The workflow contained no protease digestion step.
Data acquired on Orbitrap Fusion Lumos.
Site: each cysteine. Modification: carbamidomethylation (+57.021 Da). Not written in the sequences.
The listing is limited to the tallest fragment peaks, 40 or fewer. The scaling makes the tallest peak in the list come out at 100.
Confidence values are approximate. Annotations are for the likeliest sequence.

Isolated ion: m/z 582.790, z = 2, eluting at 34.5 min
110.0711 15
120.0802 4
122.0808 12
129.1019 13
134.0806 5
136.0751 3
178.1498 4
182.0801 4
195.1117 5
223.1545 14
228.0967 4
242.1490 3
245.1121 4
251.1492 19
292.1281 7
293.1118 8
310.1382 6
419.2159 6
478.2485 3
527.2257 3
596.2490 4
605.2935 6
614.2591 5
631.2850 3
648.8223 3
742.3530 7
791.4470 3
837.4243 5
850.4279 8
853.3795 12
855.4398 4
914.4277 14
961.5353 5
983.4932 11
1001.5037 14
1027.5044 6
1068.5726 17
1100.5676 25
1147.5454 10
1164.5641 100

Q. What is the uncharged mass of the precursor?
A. (m/z − 1.00728) × 2 = 1163.565 Da.

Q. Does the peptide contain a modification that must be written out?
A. Yes, it carries oxidation on M3.

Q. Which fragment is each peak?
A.
182.0801 y1+
310.1382 y2+
914.4277 y7+
1027.5044 y8+
251.1492 b2+
527.2257 b4+
614.2591 b5+
742.3530 b6+
855.4398 b7+
983.4932 b8+
292.1281 y2-H2O+
293.1118 y2-NH3+
850.4279 y7-CH4SO+
596.2490 b5-H2O+
837.4243 b7-H2O+
419.2159 b7-H2O++
223.1545 a2+
1164.5641 prec+
110.0711 imm. H
136.0751 imm. Y

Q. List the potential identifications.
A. HLM[Oxidation]ESKLQY
Match probability: 0.99

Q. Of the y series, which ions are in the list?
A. y1, y2, y7 and y8.

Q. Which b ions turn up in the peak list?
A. b2, b4, b5, b6, b7 and b8.

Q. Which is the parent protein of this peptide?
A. Ubiquitin carboxyl-terminal hydrolase 24 (USP24, Q9UPU5, Homo sapiens), residues 1741 to 1749.